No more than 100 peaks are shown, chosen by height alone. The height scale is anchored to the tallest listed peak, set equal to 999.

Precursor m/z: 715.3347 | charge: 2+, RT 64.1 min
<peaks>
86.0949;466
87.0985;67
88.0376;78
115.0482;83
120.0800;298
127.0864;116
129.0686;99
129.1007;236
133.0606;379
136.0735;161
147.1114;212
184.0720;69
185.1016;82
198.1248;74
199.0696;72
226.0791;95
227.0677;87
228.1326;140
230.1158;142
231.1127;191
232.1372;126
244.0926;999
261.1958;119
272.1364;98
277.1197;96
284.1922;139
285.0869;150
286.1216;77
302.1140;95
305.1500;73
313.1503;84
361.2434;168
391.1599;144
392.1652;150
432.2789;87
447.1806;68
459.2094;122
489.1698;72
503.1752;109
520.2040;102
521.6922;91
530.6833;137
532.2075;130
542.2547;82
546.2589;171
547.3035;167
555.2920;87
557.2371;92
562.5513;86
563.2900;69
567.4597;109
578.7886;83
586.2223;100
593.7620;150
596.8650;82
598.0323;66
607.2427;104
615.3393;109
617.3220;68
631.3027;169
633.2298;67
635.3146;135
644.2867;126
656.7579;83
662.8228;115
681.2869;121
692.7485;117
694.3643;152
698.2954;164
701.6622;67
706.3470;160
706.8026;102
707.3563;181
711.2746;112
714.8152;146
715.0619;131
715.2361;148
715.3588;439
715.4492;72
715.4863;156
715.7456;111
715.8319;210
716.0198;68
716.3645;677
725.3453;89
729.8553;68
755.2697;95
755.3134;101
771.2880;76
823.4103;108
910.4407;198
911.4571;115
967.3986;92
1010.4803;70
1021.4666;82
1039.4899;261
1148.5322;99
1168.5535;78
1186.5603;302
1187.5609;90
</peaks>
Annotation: 147.1114 y1; 361.2434 y3; 432.2789 y4; 547.3035 y5; 694.3643 y6; 823.4103 y7; 910.4407 y8; 1039.4899 y9; 1186.5603 y10; 244.0926 b2; 391.1599 b3; 520.2040 b4; 607.2427 b5; 129.1007 y1-H2O; 1021.4666 y9-H2O; 1168.5535 y10-H2O; 226.0791 b2-H2O; 227.0677 b2-NH3; 503.1752 b4-NH3; 88.0376 a1; 706.8026 parent-NH3++; 86.0949 immonium L/I; 120.0800 immonium F; 87.0985 immonium L/I iso1; 1187.5609 y10 iso1
Peptide matches:
1) DQFESEFDATLK (confidence 0.90)
Mass error: +9.8 ppm | Intensity explained: 34% | Cleavages seen: 9 of 11 | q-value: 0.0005 | Protein match: ABC transporter substrate-binding protein (tppA, I3R0K5) | Position in protein: 78-89 | Precursor neutral mass: 1428.655 Da

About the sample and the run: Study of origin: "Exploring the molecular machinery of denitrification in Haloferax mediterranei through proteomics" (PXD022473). Sample source (organism): Haloferax mediterranei ATCC 33500. Enzyme: trypsin. Fragmentation = CID.